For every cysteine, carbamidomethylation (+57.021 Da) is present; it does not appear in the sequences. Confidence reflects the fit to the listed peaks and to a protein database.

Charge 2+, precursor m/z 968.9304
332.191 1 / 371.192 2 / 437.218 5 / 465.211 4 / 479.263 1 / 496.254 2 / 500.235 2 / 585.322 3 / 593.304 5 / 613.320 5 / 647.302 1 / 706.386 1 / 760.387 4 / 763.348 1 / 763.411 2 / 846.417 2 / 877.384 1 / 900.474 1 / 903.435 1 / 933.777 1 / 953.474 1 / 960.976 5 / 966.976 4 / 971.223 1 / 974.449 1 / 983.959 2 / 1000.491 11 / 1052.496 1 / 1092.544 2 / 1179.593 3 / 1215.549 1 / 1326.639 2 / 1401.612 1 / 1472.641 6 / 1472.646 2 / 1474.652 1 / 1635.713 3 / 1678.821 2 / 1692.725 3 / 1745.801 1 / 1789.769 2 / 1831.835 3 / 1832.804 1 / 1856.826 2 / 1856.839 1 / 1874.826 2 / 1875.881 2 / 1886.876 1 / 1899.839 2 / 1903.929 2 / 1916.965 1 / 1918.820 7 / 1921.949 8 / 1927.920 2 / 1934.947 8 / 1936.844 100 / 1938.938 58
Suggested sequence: FPGYPCYGTNFHGTYR
How sure: probable
Molecular formula: C90H117N23O24S; Calculated mass: 1935.8363 Da; Precursor error: +5.2 ppm; Bond coverage: 7 of 15; From protein: Keratin-associated protein 7-1 (Krtap7-1, Q9D3I6); Protein's organism: Mus musculus; Precursor neutral mass: 1935.846 Da; Peptide ends: one end was not made by the enzyme; Residues whose order the peaks leave open: P5-C6, G8-H12, G13-R16
Peak annotations:
* 437.218 = a4
* 465.211 = b4
* 496.254 = y4
* 763.348 = y6-NH3
* 877.384 = y7-NH3
* 1052.496 = y9
* 1215.549 = y10
* 1472.641 = y12
* 1635.713 = y13
* 1692.725 = y14
* 1789.769 = y15
* 1936.844 = parent

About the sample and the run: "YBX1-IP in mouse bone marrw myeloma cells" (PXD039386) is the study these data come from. Species: Mus musculus. Cell lysis, YBX1 immunoprecipitation, SDS-PAGE, in-gel reduction (DTT), alkylation (iodoacetamide) and trypsin digestion, peptide extraction with acetonitrile/formic acid; LC-MS/MS on Q Exactive HF. The sample: material: bone marrow myeloma cells; treatment: immunoprecipitation with anti-YBX1 antibody; extract: YBX1 immunoprecipitate, in-gel trypsin digest. Digestion was done with trypsin. MS instrument: Q Exactive HF | fragmentation: CID.